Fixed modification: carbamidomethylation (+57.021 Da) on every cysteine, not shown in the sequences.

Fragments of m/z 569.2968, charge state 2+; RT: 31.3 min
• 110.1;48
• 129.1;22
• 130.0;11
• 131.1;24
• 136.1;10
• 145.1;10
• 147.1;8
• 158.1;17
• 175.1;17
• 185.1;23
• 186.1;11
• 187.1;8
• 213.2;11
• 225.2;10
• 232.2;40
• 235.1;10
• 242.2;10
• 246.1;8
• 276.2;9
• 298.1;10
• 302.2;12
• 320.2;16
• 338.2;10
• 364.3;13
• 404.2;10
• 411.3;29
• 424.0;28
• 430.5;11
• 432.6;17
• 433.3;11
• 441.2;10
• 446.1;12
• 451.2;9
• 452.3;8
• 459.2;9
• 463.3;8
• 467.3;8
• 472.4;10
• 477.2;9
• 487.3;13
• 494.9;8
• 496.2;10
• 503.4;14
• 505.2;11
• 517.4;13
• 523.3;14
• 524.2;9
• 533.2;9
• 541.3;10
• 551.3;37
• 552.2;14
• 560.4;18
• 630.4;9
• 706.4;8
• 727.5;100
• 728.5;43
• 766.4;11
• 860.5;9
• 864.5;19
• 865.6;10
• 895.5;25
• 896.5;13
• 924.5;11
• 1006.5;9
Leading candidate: LCHPLLGDGR
Confidence in the match: 99%
Formula: C48H80N16O14S
Monoisotopic mass: 1136.5761 Da
Precursor mass error: +2.6 ppm
Matched intensity: 38%
Cleavages seen: 7 of 9
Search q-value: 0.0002
From protein: RNA pseudouridylate synthase protein, putative (Tb09.160.5220, Q38EM9)
Residues: 1181-1190
Protein's organism: Trypanosoma brucei
Measured neutral mass: 1136.579 Da
Residues the ladder does not order: L1-C2, G7-D8
Assignments:
727.5,y7
110.1,immonium H
728.5,y7 M+1
232.2,y2
411.3,b3
864.5,y8
560.4,parent-H2O 2+
175.1,y1
517.4,y5
364.3,y7 2+
865.6,y8 M+1
404.2,y4
630.4,y6
1006.5,y9-H2O
246.1,a2

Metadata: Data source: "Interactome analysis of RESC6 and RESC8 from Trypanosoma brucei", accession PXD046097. The sample derives from Trypanosoma brucei. Biotin labelling (100 µM, 20 min), mitochondrial isolation, streptavidin bead pulldown, SDS-aided on-bead precipitation and trypsin digestion; nano-LC on a 65 cm CSH C18 column, Orbitrap Fusion Lumos, DDA with HCD and ion trap MS2. Sample conditions: strain: procyclic form 29-13; material: mitochondrial extract; extract: streptavidin pulldown of biotinylated proteins; genotype: RESC6-TurboID, RESC14 RNAi. Digestion: trypsin. MS/MS on Orbitrap Fusion Lumos, fragmentation by HCD. Fragment m/z values are accurate only to about 0.5.